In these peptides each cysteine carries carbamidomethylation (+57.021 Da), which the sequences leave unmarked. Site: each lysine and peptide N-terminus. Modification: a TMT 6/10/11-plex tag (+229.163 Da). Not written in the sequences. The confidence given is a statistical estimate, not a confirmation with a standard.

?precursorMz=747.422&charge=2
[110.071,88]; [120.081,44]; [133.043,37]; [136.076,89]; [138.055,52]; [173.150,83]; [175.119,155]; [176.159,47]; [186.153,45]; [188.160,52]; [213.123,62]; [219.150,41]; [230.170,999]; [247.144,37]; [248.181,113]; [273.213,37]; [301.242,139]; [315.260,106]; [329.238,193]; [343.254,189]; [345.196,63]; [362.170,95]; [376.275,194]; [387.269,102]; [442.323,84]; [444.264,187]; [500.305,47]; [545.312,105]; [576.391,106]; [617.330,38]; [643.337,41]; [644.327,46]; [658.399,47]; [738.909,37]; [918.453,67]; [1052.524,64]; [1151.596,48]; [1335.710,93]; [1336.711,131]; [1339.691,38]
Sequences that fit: {"LVSNCDSLK": "very strong, 98%"}
Calculated mass: 1492.8325 Da | Matched intensity: 46% | Precursor neutral mass: 1492.829 Da | Stretches of unproven order: S3-D6, S7-L8
Labelled peaks: y1 at 376.275, y3 at 576.391, y7 at 1052.524, y8 at 1151.596, b1 at 343.254, b2 at 442.323, b6 at 918.453, a1 at 315.260, parent-NH3++ at 738.909, imm. C(cam) at 133.043, tag ion at 230.170

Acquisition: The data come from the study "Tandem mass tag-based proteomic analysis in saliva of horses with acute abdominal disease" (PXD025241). Species: Equus caballus. Conditions of this sample: material: saliva; mixed conditions: acute abdominal disease and healthy horses with pooled internal standard. Protease: trypsin. The spectra were recorded on Q Exactive Plus.